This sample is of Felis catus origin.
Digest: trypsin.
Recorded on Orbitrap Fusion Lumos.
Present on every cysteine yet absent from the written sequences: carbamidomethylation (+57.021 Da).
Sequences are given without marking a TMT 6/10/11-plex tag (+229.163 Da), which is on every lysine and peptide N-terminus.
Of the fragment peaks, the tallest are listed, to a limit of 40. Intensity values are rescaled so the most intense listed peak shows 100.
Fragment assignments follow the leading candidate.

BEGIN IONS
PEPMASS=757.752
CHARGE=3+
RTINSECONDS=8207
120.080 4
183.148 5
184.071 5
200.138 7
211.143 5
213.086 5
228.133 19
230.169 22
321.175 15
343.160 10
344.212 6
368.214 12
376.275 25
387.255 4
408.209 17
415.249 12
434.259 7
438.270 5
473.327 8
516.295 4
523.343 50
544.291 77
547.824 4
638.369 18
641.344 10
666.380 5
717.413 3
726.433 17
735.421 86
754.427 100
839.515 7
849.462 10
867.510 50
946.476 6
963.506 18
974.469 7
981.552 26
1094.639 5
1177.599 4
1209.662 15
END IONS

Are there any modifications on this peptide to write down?
Negative.

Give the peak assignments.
{"376.275": "y1", "523.343": "y2", "638.369": "y3", "735.421": "y4", "368.214": "y4^2", "849.462": "y5", "963.506": "y6", "1177.599": "y8", "344.212": "b1", "415.249": "b2", "544.291": "b3", "641.344": "b4", "754.427": "b5", "867.510": "b6", "981.552": "b7", "1094.639": "b8", "1209.662": "b9", "717.413": "y4-H2O", "946.476": "y6-NH3", "387.255": "a2", "516.295": "a3", "726.433": "a5", "839.515": "a6", "183.148": "internal-PL-CO", "200.138": "internal-IN-CO", "211.143": "internal-PL", "213.086": "internal-PD", "228.133": "internal-IN", "343.160": "internal-NLD", "438.270": "internal-PLIN", "666.380": "internal-PLINLD", "120.080": "imm F", "230.169": "whole tag"}

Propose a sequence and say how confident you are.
{"NAEPLINLDVNNPDFK": 0.99}

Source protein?
RNA transcription, translation and transport factor protein (RTRAF, A0ABI7WF55), residues 116 to 131.

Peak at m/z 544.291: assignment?
m/z 544.291 represents b3, namely the first 3 residues (NAE), charge 1+.

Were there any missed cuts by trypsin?
No missed sites.